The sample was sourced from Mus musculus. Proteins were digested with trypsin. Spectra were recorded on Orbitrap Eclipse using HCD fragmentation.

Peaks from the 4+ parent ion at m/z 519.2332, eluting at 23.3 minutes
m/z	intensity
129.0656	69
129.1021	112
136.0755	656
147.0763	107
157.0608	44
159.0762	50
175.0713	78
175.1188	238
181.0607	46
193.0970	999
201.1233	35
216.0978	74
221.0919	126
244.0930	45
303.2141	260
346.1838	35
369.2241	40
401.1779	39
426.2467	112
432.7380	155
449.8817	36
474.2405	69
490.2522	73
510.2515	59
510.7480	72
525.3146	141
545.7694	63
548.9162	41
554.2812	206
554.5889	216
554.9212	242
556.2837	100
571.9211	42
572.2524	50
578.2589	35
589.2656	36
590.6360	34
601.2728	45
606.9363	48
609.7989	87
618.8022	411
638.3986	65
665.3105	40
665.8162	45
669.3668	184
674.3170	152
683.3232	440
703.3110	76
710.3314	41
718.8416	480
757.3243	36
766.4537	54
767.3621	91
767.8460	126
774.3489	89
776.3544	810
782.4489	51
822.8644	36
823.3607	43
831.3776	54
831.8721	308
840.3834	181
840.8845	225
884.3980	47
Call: GYSSQDAEEQDREFEKR, confident
PTMs: none | Elemental formula: C85H128N26O35 | Theoretical neutral mass: 2072.9035 Da | Explained intensity: 71% | From protein: 182 kDa tankyrase-1-binding protein (Tnks1bp1, P58871) | Protein positions: 909-925 | Observed mass: 2072.904 Da | Order not fixed by the main ion series: G1-Y2, R12-E15
Annotated peaks:
- 175.1188: y1 +R
- 303.2141: y2 +K
- 432.7380: y6²⁺
- 490.2522: y7²⁺ +D
- 554.2812: y8²⁺ +Q
- 618.8022: y9²⁺ +E
- 683.3232: y10²⁺ +E
- 718.8416: y11²⁺ +A
- 776.3544: y12²⁺ +D
- 840.3834: y13²⁺ +Q
- 221.0919: b2 +GY
- 545.7694: y8-NH3²⁺
- 609.7989: y9-H2O²⁺
- 674.3170: y10-H2O²⁺
- 710.3314: y11-NH3²⁺
- 767.8460: y12-NH3²⁺
- 831.3776: y13-H2O²⁺
- 831.8721: y13-NH3²⁺
- 193.0970: a2
- 147.0763: internal SS-CO
- 157.0608: internal SS-H2O
- 175.0713: internal SS
- 216.0978: internal SQ
- 244.0930: internal QD
- 136.0755: immonium Y
- 840.8845: y13²⁺+i
Apparently also in the isolation window: SGQQIVGPPR (2+, m/z 519.79): y3 369.2241, b4 401.1779, y4 426.2467, y5 525.3146, y6 638.3986, y7 766.4537